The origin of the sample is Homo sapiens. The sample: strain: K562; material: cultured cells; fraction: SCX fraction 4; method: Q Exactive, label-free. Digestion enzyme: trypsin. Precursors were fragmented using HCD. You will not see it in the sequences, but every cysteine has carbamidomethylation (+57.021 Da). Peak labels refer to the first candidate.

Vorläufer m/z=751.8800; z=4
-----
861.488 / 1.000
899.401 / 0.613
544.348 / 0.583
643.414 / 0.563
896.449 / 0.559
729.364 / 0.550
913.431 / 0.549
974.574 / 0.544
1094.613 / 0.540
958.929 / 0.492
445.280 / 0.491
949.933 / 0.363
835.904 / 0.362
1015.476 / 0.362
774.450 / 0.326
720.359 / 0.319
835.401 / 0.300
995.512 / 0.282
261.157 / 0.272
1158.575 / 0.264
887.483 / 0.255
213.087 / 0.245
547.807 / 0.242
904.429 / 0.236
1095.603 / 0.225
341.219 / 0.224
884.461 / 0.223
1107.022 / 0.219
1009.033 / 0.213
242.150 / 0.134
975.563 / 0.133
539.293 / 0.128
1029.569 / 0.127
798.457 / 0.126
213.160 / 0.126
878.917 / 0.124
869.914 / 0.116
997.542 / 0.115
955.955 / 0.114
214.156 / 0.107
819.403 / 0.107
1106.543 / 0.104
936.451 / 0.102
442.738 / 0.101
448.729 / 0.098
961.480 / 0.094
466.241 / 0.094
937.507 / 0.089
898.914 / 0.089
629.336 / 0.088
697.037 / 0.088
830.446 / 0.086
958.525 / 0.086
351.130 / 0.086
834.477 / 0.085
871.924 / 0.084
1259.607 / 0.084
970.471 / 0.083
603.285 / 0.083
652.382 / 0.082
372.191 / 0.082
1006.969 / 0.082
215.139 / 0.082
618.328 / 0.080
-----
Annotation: 445.280 y4 | 544.348 y5 +V | 643.414 y6 +V | 774.450 y7 +M | 861.488 y8 +S | 974.574 y9 +I | 242.150 b2 +IQ | 466.241 b4 +HS | 1259.607 b11 | 729.364 b13 2+ +PT | 835.401 b15 2+ +PD | 878.917 b16 2+ +S | 958.929 b17 2+ +C | 1015.476 b18 2+ +I | 720.359 b13-H2O 2+ | 869.914 b16-H2O 2+ | 949.933 b17-H2O 2+ | 1006.969 b18-NH3 2+ | 1106.543 b20-H2O 2+ | 1107.022 b20-NH3 2+ | 214.156 a2 | 213.087 PD internal | 215.139 IT internal | 835.904 b15 2+ 13C
Peptide: IQHSITAQDHQPTPDSCIISMVVGQLK as its M+1 isotope
Probability: 90%
Modified residues: only the fixed ones
Formula: C128H211N37O42S2
Matched intensity: 51%
Organism: Homo sapiens
Neutral mass: 3003.491 Da (M+1 peak)
Residues whose order the peaks leave open: I1-Q2, H3-S4, I5-Q11, P12-T13, P14-D15, G24-K27